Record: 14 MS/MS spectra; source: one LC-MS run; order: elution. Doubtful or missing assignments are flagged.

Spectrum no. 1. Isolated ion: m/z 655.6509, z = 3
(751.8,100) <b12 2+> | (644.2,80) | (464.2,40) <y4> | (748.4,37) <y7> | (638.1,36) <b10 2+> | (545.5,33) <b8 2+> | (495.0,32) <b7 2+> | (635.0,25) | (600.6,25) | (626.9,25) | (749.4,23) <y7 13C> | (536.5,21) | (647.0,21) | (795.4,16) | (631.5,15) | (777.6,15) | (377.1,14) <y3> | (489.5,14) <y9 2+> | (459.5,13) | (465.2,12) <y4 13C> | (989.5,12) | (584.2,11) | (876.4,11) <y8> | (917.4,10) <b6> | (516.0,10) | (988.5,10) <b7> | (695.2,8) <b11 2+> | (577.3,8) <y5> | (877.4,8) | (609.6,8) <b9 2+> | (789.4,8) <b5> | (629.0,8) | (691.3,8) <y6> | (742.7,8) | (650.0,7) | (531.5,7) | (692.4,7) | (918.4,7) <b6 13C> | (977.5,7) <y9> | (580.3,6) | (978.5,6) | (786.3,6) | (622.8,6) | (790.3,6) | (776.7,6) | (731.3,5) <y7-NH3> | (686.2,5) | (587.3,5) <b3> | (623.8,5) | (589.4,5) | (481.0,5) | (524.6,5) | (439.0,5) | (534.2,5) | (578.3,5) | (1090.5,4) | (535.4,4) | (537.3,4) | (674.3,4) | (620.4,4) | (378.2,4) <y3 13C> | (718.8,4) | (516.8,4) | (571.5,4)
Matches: {"(tmt)-EIN(deam)SDQATQGNISSDR": "95%"}
Calculated mass: 1963.9286 Da | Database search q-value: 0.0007 | Protein's organism: Homo sapiens | Precursor neutral mass: 1963.931 Da

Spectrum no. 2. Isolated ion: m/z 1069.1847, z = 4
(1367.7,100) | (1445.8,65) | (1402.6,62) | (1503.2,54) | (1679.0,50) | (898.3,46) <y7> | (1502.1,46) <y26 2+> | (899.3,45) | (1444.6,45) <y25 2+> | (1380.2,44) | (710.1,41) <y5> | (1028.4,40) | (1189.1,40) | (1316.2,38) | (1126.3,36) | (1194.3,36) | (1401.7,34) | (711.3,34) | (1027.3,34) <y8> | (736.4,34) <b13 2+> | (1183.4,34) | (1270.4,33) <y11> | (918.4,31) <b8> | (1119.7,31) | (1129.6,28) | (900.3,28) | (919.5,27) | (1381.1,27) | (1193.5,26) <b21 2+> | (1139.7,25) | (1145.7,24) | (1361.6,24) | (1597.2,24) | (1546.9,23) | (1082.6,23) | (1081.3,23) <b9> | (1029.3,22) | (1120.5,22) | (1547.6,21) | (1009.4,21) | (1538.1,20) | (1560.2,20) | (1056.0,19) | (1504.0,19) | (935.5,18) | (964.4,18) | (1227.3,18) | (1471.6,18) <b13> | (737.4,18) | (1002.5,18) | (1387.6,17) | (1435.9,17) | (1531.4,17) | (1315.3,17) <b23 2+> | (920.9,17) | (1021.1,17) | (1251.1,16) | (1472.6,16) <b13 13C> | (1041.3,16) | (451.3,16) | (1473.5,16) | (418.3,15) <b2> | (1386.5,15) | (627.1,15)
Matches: {"(tmt)-TSPGTSSAYTSDSPGSYHNEEDEEEDGGEEGMDEQYR via the M+2 peak": "75%", "(tmt)-TSPGTSSAYTSDSPGSYHN(deam)EEDEEEDGGEEGMDEQYR via the M+1 peak": "15%"}
Protein's organism: Homo sapiens | Precursor neutral mass: 4272.710 Da (M+2 peak)

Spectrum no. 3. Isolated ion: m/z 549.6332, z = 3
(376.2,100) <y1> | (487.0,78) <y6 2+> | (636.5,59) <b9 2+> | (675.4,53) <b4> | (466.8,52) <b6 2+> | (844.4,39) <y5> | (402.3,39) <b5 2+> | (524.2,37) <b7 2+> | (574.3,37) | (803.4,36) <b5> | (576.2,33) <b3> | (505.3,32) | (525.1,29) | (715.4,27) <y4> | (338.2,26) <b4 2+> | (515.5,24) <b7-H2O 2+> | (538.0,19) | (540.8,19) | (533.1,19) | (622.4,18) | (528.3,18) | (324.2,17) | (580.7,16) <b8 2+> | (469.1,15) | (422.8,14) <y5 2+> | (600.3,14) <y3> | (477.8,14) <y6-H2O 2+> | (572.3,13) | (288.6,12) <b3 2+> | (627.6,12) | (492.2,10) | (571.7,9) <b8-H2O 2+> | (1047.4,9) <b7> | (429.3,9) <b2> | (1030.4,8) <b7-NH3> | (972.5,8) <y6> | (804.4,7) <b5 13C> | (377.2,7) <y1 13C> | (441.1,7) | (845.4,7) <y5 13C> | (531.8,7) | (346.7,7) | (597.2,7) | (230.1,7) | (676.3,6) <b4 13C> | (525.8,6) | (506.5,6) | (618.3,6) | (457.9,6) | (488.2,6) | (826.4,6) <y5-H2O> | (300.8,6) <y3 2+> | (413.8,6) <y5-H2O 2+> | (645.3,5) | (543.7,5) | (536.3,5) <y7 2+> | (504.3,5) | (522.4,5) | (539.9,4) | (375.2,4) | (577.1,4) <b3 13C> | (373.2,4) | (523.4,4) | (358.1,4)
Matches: {"(tmt)-AQM(ox)VQEDLE(-h2o)K(tmt)": "85%"}
Calculated mass: 1645.8751 Da | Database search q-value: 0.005 | Protein's organism: Homo sapiens | Precursor neutral mass: 1645.878 Da

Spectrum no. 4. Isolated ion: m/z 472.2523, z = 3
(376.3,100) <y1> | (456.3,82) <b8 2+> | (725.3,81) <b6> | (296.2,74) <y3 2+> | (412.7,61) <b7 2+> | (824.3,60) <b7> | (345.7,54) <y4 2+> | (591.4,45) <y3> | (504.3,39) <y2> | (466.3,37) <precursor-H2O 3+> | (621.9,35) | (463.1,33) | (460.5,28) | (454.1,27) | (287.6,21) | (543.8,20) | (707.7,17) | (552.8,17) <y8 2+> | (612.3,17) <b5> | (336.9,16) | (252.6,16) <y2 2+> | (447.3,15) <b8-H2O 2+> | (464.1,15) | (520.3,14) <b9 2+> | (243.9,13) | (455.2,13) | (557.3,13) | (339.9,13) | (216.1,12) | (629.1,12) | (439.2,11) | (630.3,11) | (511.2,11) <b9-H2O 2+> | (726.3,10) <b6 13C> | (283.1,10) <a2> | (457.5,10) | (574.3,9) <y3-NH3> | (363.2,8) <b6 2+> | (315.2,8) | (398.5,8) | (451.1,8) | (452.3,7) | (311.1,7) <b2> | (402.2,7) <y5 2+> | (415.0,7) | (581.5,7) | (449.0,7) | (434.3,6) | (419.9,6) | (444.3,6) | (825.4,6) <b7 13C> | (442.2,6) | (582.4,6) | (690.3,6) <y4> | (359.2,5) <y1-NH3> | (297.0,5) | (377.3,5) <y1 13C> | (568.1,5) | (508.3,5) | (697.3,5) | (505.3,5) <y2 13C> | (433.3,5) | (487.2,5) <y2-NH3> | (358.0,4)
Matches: {"FYDDAIVSQK(tmt)": "99%"}
Calculated mass: 1413.7343 Da | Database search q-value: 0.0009 | Protein's organism: Homo sapiens | Precursor neutral mass: 1413.735 Da

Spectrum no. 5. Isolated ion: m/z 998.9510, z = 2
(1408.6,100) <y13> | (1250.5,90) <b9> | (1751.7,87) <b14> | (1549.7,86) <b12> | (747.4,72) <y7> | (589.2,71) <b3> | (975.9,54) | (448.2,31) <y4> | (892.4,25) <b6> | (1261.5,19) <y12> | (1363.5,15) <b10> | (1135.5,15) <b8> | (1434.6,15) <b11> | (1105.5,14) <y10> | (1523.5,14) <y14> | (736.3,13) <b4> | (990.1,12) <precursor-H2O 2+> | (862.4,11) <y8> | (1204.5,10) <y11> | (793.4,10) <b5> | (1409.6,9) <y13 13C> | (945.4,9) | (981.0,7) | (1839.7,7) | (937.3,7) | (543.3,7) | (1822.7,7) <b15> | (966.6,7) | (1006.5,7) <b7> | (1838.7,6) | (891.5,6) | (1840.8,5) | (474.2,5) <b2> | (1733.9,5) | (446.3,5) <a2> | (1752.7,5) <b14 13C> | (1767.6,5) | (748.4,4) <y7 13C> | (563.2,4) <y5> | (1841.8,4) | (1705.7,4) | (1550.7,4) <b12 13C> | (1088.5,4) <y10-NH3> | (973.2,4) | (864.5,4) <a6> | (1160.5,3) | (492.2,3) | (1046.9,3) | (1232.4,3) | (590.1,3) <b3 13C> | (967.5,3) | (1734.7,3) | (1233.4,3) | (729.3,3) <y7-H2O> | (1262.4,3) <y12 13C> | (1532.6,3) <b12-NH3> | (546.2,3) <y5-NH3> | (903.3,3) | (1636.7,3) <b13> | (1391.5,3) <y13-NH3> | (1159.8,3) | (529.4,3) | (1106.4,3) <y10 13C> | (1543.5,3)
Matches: {"(tmt)-S(fo)EDFGVNEDLADSDAR": "85%"}
Calculated mass: 1995.8860 Da | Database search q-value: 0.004 | Protein's organism: Homo sapiens | Precursor neutral mass: 1995.887 Da

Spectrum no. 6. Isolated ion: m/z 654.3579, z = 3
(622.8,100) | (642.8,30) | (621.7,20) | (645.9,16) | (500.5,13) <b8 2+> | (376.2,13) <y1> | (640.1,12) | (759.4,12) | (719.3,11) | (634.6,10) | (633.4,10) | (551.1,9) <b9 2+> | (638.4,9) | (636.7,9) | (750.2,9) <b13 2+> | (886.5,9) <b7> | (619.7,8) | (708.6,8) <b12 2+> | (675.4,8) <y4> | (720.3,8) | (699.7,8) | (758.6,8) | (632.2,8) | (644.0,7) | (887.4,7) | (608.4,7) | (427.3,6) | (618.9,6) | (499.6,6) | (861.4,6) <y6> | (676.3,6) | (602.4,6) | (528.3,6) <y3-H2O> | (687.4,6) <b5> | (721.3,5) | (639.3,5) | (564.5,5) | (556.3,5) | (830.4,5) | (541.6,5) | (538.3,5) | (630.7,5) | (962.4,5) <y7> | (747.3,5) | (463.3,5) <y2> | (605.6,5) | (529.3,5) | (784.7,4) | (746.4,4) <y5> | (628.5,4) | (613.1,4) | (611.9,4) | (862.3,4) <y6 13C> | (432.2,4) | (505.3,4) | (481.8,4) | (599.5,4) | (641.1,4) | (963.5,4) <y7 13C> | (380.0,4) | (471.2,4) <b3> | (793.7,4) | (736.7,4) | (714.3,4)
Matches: {"(tmt)-AGISEAQLTDAET(-h2o)SK(tmt)": "25%", "(tmt)-AGISEAQLTDAE(-h2o)TSK(tmt)": "10%"}
Precursor neutral mass: 1960.052 Da

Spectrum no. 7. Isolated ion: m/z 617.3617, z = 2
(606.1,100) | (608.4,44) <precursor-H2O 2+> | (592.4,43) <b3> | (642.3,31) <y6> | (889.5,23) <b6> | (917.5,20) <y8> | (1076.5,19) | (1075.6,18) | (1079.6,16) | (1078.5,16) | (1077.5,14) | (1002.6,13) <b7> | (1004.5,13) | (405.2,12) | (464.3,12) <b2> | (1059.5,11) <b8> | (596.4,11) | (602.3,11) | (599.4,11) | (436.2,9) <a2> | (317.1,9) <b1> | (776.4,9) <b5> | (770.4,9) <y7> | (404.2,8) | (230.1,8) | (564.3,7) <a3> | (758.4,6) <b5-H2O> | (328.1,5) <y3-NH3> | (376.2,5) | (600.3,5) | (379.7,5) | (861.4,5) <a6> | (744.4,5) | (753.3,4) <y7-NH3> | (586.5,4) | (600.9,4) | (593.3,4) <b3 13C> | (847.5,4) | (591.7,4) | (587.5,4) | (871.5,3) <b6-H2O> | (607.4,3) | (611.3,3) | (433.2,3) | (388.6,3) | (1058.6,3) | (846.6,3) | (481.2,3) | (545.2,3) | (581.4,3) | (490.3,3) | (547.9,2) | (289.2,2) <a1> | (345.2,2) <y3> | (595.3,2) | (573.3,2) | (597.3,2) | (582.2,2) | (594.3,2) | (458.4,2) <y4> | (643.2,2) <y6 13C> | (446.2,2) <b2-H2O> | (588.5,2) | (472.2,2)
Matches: {"(tmt)-SFQPSLLGR": "99%"}
Calculated mass: 1232.7080 Da | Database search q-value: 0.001 | Protein's organism: Homo sapiens | Precursor neutral mass: 1232.709 Da

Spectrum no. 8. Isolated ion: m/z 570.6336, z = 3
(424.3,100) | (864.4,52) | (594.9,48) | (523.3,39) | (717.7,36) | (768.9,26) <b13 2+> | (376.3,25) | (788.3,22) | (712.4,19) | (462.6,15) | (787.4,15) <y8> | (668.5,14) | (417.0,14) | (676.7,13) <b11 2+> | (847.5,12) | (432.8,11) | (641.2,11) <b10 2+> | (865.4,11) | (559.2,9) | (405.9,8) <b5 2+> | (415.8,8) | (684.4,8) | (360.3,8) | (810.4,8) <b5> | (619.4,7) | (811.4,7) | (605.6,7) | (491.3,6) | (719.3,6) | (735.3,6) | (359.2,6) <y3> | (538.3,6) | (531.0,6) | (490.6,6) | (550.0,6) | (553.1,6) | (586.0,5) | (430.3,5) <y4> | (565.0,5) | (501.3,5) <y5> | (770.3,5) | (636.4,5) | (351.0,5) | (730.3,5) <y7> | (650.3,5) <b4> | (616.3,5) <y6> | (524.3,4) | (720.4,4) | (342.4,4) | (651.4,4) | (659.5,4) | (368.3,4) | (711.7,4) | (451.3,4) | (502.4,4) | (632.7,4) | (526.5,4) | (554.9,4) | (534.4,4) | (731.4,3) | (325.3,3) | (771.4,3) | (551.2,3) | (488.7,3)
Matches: {"(tmt)-SVYAC(cam)LGNDAAAIR": "90%"}
Calculated mass: 1708.8769 Da | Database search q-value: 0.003 | Protein's organism: Homo sapiens | Precursor neutral mass: 1708.879 Da

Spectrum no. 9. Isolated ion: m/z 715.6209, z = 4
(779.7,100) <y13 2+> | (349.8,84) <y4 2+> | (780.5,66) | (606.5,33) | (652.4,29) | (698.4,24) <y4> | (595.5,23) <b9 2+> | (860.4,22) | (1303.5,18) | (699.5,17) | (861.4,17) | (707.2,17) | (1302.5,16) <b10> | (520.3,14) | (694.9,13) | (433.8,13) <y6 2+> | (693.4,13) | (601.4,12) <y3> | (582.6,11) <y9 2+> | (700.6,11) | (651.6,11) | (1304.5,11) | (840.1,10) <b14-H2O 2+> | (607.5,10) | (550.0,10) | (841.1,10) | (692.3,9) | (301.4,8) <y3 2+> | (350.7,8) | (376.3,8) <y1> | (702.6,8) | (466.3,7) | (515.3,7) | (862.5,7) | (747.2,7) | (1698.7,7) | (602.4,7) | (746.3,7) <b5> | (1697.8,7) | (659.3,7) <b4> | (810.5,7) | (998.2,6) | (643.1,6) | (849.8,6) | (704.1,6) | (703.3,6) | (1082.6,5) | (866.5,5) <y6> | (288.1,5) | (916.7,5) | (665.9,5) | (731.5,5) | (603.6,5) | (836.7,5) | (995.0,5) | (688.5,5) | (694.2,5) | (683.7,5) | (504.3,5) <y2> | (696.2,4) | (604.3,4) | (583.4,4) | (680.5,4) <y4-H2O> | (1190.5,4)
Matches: {"(tmt)-GDQESPDAC(cam)LPPTVPEAPAPPQK(tmt)": "90%"}
Calculated mass: 2858.4526 Da | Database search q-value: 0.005 | Protein's organism: Homo sapiens | Precursor neutral mass: 2858.454 Da

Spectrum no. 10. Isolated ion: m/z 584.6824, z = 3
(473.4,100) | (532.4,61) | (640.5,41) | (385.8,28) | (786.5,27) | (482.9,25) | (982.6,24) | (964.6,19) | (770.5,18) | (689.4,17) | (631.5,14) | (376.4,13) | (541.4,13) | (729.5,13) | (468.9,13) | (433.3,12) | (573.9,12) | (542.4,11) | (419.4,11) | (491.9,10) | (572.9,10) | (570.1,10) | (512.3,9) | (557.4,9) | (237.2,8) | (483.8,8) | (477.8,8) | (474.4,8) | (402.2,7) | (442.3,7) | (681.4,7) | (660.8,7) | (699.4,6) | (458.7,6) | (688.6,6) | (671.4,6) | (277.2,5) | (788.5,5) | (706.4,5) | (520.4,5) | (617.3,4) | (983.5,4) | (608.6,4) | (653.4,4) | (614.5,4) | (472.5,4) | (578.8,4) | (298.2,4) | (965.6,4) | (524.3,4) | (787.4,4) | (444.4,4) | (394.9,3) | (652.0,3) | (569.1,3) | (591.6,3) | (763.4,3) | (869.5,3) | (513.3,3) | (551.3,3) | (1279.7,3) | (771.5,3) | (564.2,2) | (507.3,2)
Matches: unknown
Precursor neutral mass: 1751.025 Da

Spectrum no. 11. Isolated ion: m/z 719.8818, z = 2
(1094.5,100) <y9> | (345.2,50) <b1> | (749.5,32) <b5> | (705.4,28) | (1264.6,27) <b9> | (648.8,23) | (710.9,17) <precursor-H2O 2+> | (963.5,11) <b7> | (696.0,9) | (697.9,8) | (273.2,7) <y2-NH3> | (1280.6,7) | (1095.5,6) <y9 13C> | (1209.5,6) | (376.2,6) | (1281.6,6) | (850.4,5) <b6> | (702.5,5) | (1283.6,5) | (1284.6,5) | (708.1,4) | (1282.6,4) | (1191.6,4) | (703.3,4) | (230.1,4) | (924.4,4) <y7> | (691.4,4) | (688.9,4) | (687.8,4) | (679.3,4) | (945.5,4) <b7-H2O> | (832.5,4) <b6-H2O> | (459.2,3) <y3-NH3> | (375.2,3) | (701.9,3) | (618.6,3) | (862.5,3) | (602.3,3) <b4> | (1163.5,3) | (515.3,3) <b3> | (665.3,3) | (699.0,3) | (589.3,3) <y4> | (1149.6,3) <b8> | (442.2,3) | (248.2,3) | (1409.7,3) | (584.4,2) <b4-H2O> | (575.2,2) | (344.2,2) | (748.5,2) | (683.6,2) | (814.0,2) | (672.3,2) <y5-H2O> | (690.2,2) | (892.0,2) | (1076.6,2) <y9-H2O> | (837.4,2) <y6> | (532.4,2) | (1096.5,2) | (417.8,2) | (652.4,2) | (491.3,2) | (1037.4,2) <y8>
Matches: {"(tmt)-N(deam)GISFTIWDR": "99%"}
Calculated mass: 1437.7455 Da | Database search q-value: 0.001 | Protein's organism: Homo sapiens | Precursor neutral mass: 1437.749 Da

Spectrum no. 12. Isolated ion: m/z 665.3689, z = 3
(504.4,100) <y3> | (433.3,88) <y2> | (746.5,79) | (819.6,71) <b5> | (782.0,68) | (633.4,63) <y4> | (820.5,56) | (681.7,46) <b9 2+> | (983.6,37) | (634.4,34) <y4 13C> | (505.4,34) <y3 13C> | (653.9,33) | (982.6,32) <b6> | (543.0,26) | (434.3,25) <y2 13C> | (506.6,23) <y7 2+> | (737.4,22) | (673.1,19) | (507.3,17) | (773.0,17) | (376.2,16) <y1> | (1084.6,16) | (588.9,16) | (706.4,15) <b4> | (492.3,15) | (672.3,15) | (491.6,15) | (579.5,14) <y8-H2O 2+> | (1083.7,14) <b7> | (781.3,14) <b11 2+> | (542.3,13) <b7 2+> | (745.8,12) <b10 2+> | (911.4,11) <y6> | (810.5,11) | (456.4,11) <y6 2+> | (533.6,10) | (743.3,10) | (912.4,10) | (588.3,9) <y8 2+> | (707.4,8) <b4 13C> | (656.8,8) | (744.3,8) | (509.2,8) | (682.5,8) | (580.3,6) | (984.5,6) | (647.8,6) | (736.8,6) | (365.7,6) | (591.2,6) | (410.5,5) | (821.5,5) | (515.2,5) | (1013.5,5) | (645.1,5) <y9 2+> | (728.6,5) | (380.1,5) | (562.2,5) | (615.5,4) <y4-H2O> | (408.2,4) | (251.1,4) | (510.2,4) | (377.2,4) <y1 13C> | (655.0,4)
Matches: {"(tmt)-YISLIYTN(deam)YEAGK(tmt)": "95%"}
Calculated mass: 1993.0814 Da | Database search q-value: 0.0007 | Protein's organism: Homo sapiens | Precursor neutral mass: 1993.085 Da

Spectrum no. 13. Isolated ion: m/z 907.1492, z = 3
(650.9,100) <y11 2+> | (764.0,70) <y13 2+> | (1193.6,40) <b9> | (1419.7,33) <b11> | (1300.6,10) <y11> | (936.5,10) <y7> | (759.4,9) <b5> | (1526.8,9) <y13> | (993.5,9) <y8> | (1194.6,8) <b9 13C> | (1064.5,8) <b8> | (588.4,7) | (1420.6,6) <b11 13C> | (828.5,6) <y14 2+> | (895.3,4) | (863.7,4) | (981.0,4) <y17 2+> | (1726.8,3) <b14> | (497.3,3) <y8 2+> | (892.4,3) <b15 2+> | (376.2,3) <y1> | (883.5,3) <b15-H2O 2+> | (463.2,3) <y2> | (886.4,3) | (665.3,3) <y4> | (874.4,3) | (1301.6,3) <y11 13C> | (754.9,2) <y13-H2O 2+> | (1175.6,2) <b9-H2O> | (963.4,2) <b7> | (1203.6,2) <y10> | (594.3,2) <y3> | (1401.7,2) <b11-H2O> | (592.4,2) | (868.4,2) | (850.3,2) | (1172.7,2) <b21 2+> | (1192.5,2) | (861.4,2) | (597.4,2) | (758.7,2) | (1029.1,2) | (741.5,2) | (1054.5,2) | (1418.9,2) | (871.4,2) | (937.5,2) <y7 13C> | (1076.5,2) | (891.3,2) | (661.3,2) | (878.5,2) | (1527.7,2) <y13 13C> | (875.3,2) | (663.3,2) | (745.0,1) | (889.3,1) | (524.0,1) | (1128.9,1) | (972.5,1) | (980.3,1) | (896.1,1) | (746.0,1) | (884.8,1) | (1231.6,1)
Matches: {"(tmt)-TVESIFGTEPEPPLGPSSAMSK(tmt)": "99%"}
Calculated mass: 2718.4192 Da | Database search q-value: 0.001 | Protein's organism: Homo sapiens | Precursor neutral mass: 2718.426 Da

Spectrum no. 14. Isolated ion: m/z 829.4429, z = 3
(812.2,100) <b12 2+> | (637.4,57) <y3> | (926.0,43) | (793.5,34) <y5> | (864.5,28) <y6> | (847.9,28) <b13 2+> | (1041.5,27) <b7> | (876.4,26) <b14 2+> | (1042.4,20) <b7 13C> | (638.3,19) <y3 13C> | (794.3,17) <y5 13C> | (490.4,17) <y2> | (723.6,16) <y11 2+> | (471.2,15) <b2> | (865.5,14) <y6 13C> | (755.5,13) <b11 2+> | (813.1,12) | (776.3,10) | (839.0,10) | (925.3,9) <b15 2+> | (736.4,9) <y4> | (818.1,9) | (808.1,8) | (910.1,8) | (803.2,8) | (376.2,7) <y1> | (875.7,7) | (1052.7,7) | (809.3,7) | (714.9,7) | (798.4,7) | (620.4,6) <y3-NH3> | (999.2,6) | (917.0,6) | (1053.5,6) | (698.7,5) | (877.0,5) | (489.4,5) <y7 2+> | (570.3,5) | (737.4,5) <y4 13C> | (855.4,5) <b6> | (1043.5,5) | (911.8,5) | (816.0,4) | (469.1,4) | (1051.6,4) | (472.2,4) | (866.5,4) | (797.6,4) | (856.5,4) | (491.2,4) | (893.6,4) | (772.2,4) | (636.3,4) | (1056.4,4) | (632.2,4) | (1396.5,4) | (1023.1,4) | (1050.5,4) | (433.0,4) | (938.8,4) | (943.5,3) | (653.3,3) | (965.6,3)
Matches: {"(tmt)-QLPN(deam)GDWPQENIAGVFNK(tmt)": "90%", "(tmt)-Q(deam)LPNGDWPQENIAGVFNK(tmt)": "10%"}
Calculated mass: 2485.3007 Da | Protein's organism: Homo sapiens | Precursor neutral mass: 2485.307 Da

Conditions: Derived from Homo sapiens. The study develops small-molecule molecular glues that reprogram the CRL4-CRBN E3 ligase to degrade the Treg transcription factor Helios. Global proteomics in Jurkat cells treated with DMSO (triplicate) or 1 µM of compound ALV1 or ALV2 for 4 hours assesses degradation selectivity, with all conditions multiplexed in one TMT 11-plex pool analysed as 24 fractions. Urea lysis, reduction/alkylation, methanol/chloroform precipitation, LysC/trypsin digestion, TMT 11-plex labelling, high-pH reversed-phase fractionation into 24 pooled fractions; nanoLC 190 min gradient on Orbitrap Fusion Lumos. The sample: run type: fraction series; strain: Jurkat; material: cells; health: T-cell acute lymphoblastic leukemia cell line; time: 4 hours; tmt channels: vehicle (DMSO) x3, ALV1 1 µM, ALV2 1 µM; fraction: 1. The proteins had been digested by trypsin. MS/MS on Orbitrap Fusion Lumos, fragmentation by CID. The fragment scans are low resolution (about ±0.5 m/z).